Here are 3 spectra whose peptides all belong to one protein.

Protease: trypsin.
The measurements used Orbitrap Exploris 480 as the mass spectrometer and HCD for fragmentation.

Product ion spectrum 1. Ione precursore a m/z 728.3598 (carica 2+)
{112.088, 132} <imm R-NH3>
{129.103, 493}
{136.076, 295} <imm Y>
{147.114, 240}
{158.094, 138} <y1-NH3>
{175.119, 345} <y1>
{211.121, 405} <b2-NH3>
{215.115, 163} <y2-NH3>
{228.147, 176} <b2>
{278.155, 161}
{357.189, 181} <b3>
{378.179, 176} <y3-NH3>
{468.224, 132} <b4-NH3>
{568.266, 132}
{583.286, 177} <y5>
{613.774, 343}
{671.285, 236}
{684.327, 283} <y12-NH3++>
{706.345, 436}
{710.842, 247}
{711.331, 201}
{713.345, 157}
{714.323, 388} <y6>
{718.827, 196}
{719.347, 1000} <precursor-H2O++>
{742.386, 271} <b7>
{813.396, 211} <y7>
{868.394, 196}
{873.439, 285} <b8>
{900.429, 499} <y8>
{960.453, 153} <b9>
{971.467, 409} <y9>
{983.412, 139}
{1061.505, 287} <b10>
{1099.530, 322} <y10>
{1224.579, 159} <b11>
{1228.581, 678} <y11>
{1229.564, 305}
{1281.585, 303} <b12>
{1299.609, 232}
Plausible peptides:
#1 AREQASVMSTYGR (99%)

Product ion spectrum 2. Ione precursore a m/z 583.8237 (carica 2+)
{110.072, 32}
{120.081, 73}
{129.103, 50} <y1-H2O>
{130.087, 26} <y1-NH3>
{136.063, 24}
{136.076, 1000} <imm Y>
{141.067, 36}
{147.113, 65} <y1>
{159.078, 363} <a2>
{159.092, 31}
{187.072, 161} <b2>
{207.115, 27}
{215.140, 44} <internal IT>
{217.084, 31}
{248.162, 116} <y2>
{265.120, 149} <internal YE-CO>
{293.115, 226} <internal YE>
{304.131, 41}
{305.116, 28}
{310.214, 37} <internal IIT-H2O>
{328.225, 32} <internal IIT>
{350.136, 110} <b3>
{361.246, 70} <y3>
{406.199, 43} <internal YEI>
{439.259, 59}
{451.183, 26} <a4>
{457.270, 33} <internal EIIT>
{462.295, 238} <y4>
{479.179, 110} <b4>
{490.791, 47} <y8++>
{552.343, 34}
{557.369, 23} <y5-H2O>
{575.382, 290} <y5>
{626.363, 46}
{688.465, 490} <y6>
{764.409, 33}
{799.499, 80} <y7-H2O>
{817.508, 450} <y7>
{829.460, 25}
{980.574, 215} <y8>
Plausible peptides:
#1 DAYEIITLTK (99%)

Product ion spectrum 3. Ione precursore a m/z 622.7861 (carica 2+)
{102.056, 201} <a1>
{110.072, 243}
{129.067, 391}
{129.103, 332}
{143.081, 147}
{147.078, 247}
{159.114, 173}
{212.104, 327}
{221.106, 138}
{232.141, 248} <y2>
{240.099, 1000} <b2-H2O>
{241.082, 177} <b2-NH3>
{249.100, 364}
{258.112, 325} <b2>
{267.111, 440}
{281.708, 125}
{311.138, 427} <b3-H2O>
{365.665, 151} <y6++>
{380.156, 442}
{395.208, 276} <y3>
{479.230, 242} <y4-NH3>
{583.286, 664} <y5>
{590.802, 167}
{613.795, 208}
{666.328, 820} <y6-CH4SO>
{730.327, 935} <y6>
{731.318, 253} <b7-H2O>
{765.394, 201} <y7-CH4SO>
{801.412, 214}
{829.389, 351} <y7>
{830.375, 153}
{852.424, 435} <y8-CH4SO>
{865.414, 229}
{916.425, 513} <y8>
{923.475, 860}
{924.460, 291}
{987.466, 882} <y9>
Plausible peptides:
#1 EQASVM(ox)STYGR (99%)

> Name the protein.
Acetylornithine aminotransferase (argD, A0A4P6HPV3, Solidesulfovibrio carbinolicus).

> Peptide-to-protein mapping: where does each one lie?
AREQASVMSTYGR (10-22), EQASVMSTYGR (12-22), DAYEIITLTK (129-138).

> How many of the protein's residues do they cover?
The coverage comes to 23 of 397 residues, or 6%.